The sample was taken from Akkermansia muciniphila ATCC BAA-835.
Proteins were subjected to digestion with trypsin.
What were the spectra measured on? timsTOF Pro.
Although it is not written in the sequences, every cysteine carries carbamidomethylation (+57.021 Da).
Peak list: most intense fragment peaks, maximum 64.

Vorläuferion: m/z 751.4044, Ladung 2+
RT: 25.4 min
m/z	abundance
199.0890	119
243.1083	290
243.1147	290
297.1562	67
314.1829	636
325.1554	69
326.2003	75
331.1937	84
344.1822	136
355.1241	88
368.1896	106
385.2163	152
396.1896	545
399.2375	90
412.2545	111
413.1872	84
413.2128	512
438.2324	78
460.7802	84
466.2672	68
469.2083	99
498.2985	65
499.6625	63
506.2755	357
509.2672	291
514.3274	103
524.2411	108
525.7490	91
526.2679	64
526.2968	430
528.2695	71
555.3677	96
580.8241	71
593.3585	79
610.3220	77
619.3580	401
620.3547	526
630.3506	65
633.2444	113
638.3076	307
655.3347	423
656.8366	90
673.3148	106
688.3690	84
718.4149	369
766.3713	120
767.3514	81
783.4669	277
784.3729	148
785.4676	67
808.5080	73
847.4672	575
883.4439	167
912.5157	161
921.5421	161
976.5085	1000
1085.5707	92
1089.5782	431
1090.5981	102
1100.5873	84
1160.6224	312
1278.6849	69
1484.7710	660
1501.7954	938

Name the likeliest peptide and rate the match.
AGNVALEEVIM[Oxidation]ALR
Confidence: 0.99

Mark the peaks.
976.5085: y8, 1501.7954: prec, 847.4672: y7, 396.1896: b5-NH3, 413.2128: b5, 1089.5782: y9, 526.2968: b6, 655.3347: b7, 619.3580: y5, 718.4149: y6, 506.2755: y4, 1160.6224: y10, 638.3076: b7-NH3, 509.2672: b6-NH3, 243.1083: b3, 783.4669: y7-CH4SO, 883.4439: b9, 912.5157: y8-CH4SO, 385.2163: a5, 784.3729: b8, 766.3713: b8-H2O, 767.3514: b8-NH3, 580.8241: y10++, 325.1554: b4-NH3, 498.2985: a6, 630.3506: y11++

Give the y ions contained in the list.
y4, y5, y6, y7, y8, y9, y10 and y11.

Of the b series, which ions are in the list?
b3, b5, b6, b7, b8 and b9.